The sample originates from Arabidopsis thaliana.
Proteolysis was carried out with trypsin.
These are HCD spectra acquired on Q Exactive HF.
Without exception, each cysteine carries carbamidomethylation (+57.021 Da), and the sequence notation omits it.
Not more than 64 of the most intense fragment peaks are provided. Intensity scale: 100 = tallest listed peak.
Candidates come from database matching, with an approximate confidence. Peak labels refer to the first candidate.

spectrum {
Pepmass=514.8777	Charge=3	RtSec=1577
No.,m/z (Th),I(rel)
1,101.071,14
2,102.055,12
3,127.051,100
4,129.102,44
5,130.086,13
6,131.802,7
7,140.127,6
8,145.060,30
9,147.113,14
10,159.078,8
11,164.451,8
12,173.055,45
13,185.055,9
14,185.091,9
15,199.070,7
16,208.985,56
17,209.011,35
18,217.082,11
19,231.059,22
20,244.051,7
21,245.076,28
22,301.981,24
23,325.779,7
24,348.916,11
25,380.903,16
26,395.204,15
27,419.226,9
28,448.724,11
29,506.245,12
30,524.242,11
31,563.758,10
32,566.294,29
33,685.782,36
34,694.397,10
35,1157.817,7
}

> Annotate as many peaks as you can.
{"y1 +K": 147.113, "y4 +SNA": 419.226, "y5 +F": 566.294, "y6 +K": 694.397, "y8^2+ +SD": 448.724, "y9^2+ +D": 506.245, "y10^2+ +D": 563.758, "y12^2+ +DE": 685.782, "b2 +GD": 173.055, "y1-H2O": 129.102, "y1-NH3": 130.086, "a2": 145.060, "imm E": 102.055}

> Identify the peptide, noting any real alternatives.
GDDEDDSDKFSNAK (prob. 99%)

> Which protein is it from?
(thale cress) hypothetical protein (AT9943_LOCUS2847, A0A7G2DZ50), residues 15 to 28 (not unique: other genes encoding it, 1).

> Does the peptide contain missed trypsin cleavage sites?
The count is 1, after K9.